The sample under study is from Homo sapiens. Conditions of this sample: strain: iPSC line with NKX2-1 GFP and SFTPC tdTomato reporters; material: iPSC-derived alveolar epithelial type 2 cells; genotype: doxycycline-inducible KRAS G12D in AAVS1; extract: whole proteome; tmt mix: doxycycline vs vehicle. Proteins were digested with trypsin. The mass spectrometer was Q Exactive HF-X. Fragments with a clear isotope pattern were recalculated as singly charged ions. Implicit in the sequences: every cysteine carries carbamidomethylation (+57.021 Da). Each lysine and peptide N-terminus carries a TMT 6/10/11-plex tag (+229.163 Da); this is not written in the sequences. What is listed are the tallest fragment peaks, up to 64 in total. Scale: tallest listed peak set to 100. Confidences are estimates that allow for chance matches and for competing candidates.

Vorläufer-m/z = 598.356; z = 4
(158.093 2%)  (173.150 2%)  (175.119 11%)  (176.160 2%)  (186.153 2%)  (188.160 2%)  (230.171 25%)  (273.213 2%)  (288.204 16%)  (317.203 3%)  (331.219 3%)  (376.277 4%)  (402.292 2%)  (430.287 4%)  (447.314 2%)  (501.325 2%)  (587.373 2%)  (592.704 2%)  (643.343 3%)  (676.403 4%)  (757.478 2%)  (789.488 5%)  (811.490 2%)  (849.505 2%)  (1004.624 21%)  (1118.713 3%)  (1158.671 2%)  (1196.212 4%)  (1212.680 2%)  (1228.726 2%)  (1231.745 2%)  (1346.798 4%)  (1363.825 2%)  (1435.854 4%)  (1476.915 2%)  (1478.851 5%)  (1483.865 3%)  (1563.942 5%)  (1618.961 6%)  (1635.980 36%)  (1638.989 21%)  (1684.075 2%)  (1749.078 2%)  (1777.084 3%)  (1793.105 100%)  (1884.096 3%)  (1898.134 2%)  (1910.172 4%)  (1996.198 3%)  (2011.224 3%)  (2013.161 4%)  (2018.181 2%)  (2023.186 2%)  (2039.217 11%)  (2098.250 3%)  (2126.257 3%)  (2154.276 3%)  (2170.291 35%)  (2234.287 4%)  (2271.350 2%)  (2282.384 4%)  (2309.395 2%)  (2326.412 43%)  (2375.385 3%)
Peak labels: 158.093 [y1-NH3]; 175.119 [y1]; 230.171 [tag ion]; 288.204 [y2]; 331.219 [b1]; 402.292 [a2]; 430.287 [b2]; 501.325 [b3]; 643.343 [y5]; 811.490 [b6-CH4SO]; 1158.671 [y8]; 1684.075 [b10-CH4SO]; 1910.172 [b12-CH4SO]; 1996.198 [y14-CH4SO]; 2039.217 [b13-CH4SO]
Possible peptides: {"TVANM[+15.9949]IKGKTPEEIR": "fairly confident"}
Mods: oxidation on M5 | Calculated mass: 2389.3972 Da | Explained intensity: 19% | Bond coverage: 7 of 14 | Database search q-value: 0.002 | Source protein: S-phase kinase-associated protein 1 (SKP1, P63208) | Position in protein: 122-136 | Observed mass: 2389.395 Da | Order not fixed by the main ion series: N4-K7, G8-T10, P11-E13